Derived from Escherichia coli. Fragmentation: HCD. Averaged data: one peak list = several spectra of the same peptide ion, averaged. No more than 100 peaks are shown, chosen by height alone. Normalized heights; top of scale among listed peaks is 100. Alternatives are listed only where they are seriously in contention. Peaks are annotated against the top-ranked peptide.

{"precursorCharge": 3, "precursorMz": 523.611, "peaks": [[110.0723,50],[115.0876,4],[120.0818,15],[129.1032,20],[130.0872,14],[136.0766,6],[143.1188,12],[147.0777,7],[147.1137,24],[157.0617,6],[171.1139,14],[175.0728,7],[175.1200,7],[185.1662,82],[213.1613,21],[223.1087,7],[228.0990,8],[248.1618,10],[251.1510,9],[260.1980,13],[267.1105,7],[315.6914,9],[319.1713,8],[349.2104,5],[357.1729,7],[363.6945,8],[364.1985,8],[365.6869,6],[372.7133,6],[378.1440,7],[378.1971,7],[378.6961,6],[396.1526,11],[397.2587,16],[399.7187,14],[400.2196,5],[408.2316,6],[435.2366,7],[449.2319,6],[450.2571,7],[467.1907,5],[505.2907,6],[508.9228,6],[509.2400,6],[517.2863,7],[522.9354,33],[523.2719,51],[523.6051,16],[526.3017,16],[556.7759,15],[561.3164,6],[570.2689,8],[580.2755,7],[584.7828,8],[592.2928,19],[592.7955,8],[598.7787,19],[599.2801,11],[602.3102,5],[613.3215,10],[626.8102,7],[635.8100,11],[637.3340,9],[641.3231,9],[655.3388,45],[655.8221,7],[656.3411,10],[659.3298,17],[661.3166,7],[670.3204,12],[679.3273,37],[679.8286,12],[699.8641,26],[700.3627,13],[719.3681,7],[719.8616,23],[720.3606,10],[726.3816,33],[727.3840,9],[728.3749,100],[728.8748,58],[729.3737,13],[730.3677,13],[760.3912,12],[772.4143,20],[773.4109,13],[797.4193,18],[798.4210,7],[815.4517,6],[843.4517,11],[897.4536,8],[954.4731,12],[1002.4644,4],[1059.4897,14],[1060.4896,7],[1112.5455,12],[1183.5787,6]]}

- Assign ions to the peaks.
  110.0723 imm. H, 120.0818 imm. F, 129.1032 y1-H2O, 130.0872 y1-NH3, 143.1188 a2, 147.1137 y1, 171.1139 b2, 251.1510 int HL, 260.1980 y2, 267.1105 int EH, 319.1713 y5-H2O(2+), 363.6945 y6(2+), 378.1440 int EEH-H2O, 378.1971 b7-NH3(2+), 378.6961 b7-NH3(2+) 13C, 396.1526 int EEH, 397.2587 y3, 449.2319 b9-NH3(2+), 467.1907 int AEEH, 509.2400 int EEHL, 526.3017 y4, 561.3164 b5, 637.3340 y5-H2O, 655.3388 y5, 656.3411 y5 13C, 699.8641 y12(2+), 700.3627 y12(2+) 13C, 719.3681 y13-H2O(2+), 719.8616 y13-NH3(2+), 720.3606 y13-NH3(2+) 13C, 726.3816 y6, 727.3840 y6 13C, 728.3749 y13(2+), 728.8748 y13(2+) 13C, 729.3737 y13(2+) 13C2, 772.4143 b7, 773.4109 b7 13C, 797.4193 y7, 798.4210 y7 13C, 815.4517 a8, 843.4517 b8

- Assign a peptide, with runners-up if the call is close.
  LGFRSPNAAEEHLK [very strong, 99%]

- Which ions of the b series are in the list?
  b2, b5, b7 and b8.

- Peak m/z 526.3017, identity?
  The peak at m/z 526.3017 belongs to y4, i.e. the last 4 residues (EHLK), charge 1+.

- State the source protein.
  LexA repressor (lexA, P0A7C2), residues 35 to 48.

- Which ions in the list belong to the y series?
  y1, y2, y3, y4, y5, y6, y7, y12 and y13.